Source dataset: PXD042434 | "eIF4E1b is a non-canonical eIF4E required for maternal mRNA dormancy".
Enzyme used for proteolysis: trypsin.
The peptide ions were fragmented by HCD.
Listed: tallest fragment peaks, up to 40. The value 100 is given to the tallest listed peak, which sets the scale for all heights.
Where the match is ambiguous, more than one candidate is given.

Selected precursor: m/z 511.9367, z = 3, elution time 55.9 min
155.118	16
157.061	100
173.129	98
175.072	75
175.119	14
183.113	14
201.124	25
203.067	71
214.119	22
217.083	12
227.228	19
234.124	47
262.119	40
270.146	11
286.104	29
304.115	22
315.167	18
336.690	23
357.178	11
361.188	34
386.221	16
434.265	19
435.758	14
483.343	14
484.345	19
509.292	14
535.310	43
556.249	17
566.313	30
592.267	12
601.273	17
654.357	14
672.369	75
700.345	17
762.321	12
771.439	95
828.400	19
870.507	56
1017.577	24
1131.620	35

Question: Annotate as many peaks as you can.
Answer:
434.265,y4
535.310,y5 +T
672.369,y6 +H
336.690,y6++
771.439,y7 +V
386.221,y7++
870.507,y8 +V
435.758,y8++
1017.577,y9 +F
509.292,y9++
1131.620,y10 +N
566.313,y10++
203.067,b2 +SD
304.115,b3 +T
654.357,y6-H2O
286.104,b3-H2O
175.072,a2
173.129,internal TV-CO
183.113,internal TV-H2O
201.124,internal TV
214.119,internal VN
217.083,internal DT
234.124,internal NF-CO
262.119,internal NF
315.167,internal TVN
361.188,internal VNF

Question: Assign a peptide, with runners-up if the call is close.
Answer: SDTVNFVVHTSSLK - 99%

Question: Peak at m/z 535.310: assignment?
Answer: m/z 535.310 is due to y5, that is, the last 5 residues (TSSLK), charge 1+.

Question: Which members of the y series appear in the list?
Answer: y4, y5, y6, y7, y8, y9 and y10.

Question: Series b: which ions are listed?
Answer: b2 and b3.